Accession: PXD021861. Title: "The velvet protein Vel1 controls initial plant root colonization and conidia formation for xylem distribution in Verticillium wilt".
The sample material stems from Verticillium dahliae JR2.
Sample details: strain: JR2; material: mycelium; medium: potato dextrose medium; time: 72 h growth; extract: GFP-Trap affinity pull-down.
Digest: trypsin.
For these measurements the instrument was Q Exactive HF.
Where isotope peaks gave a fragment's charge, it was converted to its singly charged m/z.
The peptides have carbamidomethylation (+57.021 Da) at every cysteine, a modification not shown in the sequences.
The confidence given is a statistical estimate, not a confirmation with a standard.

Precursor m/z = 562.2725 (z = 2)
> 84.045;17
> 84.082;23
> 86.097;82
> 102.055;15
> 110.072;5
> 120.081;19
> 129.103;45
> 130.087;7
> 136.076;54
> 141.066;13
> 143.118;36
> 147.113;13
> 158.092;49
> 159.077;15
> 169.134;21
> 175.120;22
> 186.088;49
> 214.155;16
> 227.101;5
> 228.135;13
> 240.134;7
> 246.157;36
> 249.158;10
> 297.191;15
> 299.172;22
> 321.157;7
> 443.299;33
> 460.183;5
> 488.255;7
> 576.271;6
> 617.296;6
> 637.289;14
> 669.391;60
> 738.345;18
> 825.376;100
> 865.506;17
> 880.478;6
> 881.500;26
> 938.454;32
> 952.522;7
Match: NAISTFEDAR
Match confidence: 0.99
Elemental formula: C47H74N14O18 | Monoisotopic mass: 1122.5306 Da | Bonds covered: 5 of 9 | Taxon: Verticillium dahliae | Observed mass: 1122.530 Da | Residues the ladder does not order: N1-A2, T5-D8
Labelled peaks: 175.120 = y(1) | 246.157 = y(2) | 738.345 = y(6) | 825.376 = y(7) | 938.454 = y(8) | 186.088 = b(2) | 299.172 = b(3) | 617.296 = b(6)-NH3 | 158.092 = a(2) | 84.045 = immonium E-H2O | 86.097 = immonium L/I | 102.055 = immonium E | 120.081 = immonium F